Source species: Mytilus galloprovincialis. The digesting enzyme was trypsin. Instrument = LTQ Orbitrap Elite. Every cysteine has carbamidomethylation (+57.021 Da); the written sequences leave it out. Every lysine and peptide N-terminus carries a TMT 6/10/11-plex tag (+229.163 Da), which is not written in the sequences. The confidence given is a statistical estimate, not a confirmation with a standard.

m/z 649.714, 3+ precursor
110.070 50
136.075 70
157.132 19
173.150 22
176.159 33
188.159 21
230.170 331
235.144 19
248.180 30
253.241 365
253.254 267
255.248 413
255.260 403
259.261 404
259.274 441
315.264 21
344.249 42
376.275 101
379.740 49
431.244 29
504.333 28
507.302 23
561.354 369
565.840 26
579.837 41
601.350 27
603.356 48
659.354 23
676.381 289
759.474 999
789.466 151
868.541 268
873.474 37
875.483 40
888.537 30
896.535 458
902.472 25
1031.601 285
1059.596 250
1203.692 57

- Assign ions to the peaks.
  376.275 -> y1 +K, 504.333 -> y2 +Q, 561.354 -> y3 +G, 676.381 -> y4 +N[+0.9840], 789.466 -> y5 +L, 888.537 -> y6 +V, 759.474 -> b3 +KGD, 896.535 -> b4 +H, 1059.596 -> b5 +Y, 579.837 -> b6++ +V, 659.354 -> y4-NH3, 868.541 -> a4, 1031.601 -> a5, 110.070 -> Imm-H, 136.075 -> Imm-Y, 230.170 -> tag ion

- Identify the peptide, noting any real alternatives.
  KGDHYVLN[+0.9840]GQK
Confidence: high

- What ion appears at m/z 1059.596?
  mz=1059.596; ion=b5; description=the first 5 residues (KGDHY), charge 1+

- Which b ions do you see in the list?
  b3, b4, b5 and b6.